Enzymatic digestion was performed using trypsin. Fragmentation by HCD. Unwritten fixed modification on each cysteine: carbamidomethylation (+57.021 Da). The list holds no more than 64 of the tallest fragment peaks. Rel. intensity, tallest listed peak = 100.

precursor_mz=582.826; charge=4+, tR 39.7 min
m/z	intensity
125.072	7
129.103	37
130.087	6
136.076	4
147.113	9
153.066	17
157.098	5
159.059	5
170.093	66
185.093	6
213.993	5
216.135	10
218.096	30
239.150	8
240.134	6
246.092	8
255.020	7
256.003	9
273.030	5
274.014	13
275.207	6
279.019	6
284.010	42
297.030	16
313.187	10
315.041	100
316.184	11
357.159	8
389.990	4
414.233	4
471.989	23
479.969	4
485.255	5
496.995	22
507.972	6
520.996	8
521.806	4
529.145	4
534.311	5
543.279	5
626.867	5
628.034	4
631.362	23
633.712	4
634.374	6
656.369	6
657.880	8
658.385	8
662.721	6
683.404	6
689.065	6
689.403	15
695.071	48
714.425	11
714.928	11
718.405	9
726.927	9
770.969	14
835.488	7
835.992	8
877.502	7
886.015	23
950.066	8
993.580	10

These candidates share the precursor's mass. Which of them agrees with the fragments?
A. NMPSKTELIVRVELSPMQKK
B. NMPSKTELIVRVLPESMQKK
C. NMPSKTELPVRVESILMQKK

Answer: A
Compare the matched b and y ions: 17 for A, 14 for B and 13 for C.

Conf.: almost certain
Peaks accounted for: 129.103: y1-H2O, 130.087: y1-NH3, 147.113: y1, 218.096: a2, 240.134: y6+++, 246.092: b2, 275.207: y2, 313.187: int PSK, 316.184: y5++, 357.159: int PMQ, 414.233: int PSKT, 485.255: int PMQK, 534.311: y4, 543.279: int PSKTE, 631.362: y5, 633.712: y16+++, 657.880: y11++, 658.385: y11++ 13C, 662.721: y17+++, 695.071: y18+++, 714.425: y12++, 714.928: y12++ 13C, 770.969: y13++, 835.488: y14++, 835.992: y14++ 13C, 877.502: y15-NH3++, 886.015: y15++, 950.066: y16++, 993.580: y17++